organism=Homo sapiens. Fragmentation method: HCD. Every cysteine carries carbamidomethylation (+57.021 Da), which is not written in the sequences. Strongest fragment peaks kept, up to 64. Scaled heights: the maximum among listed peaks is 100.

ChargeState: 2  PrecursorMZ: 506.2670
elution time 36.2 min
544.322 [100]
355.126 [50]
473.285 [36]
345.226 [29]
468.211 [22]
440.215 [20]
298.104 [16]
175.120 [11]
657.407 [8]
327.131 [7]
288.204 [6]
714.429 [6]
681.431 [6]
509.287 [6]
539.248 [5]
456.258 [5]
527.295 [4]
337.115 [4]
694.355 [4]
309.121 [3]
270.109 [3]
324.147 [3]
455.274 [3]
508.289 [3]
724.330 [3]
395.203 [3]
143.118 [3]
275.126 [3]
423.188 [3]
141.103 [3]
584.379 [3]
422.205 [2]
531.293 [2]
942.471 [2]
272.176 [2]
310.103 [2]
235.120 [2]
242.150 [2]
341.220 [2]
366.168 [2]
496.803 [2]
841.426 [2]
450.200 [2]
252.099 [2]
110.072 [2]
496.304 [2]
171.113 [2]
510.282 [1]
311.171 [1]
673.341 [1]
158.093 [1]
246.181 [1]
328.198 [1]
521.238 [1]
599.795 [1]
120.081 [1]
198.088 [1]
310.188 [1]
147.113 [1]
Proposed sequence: (-17.03)-QDAGLAQGLR
Probability correct: 99%
Modifications: cyclisation to pyroglutamate on the N-terminus | Formula: C42H70N14O15 | Precursor mass error: +4.9 ppm | Share of listed intensity explained: 83% | Taxon: Homo sapiens | Order taken from the database: Q1-A3
Labelled peaks: 544.32 is y5 | 355.13 is b4 | 473.29 is y4 | 345.23 is y3 | 468.21 is b5 | 440.22 is a5 | 298.10 is b3 | 175.12 is y1 | 657.41 is y6 | 327.13 is a4 | 288.20 is y2 | 714.43 is y7 | 539.25 is b6 | 456.26 is y4-17 | 527.30 is y5-17 | 337.12 is b4-18 | 270.11 is a3 | 455.27 is y4-18 | 724.33 is b8 | 143.12 is internal GL-28 | 242.15 is internal AGL | 450.20 is b5-18 | 171.11 is internal GL | 158.09 is y1-17 | 328.20 is y3-17 | 521.24 is b6-18